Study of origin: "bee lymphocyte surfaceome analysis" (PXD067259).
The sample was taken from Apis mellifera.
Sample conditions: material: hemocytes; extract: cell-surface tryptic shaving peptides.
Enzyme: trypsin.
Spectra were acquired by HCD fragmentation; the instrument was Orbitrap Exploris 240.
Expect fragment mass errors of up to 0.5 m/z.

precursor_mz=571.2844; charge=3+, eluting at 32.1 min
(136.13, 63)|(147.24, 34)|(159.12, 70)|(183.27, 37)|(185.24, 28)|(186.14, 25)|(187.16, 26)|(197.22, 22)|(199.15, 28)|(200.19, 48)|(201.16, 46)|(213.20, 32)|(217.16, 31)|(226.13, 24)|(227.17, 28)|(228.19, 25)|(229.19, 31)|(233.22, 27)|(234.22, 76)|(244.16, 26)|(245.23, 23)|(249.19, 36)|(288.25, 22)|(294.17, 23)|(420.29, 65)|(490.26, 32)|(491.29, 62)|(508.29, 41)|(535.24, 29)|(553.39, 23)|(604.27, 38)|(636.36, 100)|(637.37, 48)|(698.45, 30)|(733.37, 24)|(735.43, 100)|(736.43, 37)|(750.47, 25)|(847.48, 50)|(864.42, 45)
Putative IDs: {"QQHNIENIVTDWSK": 0.99}
Molecular formula: C74H114N22O25
Theoretical neutral mass: 1710.8325 Da
Share of listed intensity explained: 52%
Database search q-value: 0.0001
Protein match: Laminin subunit beta-2 (LOC726736, A0A7M7H5U2)
Residues: 128-141
Order taken from the database: Q1-N4, I5-E6
Peaks accounted for: y1 147.24, imm W 159.12, a2 229.19, y2 234.22, y3 420.29, b4-H2O 490.26, b4-NH3 491.29, b4 508.29, y4 535.24, y5 636.36, y5 isotope 637.37, b6-NH3 733.37, y6 735.43, y6 isotope 736.43, b6 750.47, b7 864.42